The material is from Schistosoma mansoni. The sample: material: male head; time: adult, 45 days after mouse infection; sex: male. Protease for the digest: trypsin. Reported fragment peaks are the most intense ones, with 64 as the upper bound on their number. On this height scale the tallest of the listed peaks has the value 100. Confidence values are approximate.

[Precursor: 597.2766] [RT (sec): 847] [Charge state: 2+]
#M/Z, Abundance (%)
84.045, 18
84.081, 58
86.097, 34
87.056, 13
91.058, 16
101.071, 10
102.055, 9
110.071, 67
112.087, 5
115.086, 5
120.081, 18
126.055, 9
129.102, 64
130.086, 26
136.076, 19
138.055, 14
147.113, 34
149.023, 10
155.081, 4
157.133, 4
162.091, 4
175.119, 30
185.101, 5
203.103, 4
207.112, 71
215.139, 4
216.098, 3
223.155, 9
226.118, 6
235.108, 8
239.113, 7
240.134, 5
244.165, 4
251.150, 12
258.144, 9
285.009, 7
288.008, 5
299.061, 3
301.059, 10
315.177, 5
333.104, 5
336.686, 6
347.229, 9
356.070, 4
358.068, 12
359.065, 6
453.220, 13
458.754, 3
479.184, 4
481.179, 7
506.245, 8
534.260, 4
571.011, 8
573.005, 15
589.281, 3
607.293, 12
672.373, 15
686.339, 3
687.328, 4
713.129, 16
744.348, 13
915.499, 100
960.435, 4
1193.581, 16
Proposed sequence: SFNTHTETEK [confident, 99%]
Mods: none
Molecular formula: C50H76N14O20
Monoisotopic mass: 1192.5360 Da
Precursor error: +2.2 ppm
Explained intensity: 46%
Bond coverage: 5 of 9
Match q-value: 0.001
Protein match: UTP--glucose-1-phosphate uridylyltransferase (A0A3Q0KM39)
Protein positions: 155-164
Labelled peaks:
84.045: immonium E-H2O
84.081: immonium K-NH3
87.056: immonium N
102.055: immonium E
110.071: immonium H
120.081: immonium F
129.102: y1-H2O
130.086: y1-NH3
147.113: y1
207.112: a2
235.108: b2
258.144: y2-H2O
506.245: y4
589.281: y5-H2O
607.293: y5
744.348: y6